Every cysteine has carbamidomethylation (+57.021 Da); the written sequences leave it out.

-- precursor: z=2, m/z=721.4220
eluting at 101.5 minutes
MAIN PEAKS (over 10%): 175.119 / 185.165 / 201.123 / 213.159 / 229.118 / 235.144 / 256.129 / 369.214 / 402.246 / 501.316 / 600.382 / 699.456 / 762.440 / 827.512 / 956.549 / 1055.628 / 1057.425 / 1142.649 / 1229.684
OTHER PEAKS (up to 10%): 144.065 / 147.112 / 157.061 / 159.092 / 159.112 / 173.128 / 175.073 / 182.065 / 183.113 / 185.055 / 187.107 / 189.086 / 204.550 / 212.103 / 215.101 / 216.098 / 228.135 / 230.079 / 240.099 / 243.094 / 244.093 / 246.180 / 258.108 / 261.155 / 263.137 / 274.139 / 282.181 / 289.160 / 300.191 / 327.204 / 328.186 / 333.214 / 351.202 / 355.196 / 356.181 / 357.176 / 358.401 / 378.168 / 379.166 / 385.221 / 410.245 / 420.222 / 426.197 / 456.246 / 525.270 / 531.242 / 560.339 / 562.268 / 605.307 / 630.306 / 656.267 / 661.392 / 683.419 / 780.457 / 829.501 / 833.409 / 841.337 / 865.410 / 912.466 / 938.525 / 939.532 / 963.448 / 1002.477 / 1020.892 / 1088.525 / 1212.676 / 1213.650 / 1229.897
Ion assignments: 175.119 (y1), 289.160 (y2), 402.246 (y3), 501.316 (y4), 600.382 (y5), 699.456 (y6), 827.512 (y7), 956.549 (y8), 1055.628 (y9), 1142.649 (y10), 1229.684 (y11), 213.159 (b2), 300.191 (b3), 385.221 (y3-NH3), 939.532 (y8-NH3), 282.181 (b3-H2O), 369.214 (b4-H2O), 185.165 (a2), 157.061 (int(SS-H2O)), 159.112 (int(VS-CO)), 175.073 (int(SS)), 187.107 (int(VS)), 201.123 (int(VE-CO)), 228.135 (int(QV)), 229.118 (int(VE)), 240.099 (int(EQ-H2O)), 256.129 (int(VSS-H2O)), 258.108 (int(EQ)), 274.139 (int(VSS)), 327.204 (int(QVV)), 357.176 (int(VEQ)), 456.246 (int(VEQV))
Shortlist:
1. IVSSVEQVVVLNR: 0.99
Modifications: none; Share of listed intensity explained: 70%; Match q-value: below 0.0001; Protein match: Chemotaxis protein (B9G79_03120, A0A1Z3N586); Residues: 408-420; Observed mass: 1440.829 Da; Residues the ladder does not order: I1-V2

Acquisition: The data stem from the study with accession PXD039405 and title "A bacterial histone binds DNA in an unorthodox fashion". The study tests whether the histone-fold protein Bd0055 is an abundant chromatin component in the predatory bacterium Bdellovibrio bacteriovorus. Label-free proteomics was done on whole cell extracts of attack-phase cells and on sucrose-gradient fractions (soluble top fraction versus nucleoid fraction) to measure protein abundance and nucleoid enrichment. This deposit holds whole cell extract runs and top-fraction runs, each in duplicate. Sample details: organism: Bdellovibrio bacteriovorus; material: cells; extract: whole cell extract; method: Q Exactive, HCD, 120 min gradient. Enzymatic digestion was performed using trypsin. Fragmentation was carried out by HCD.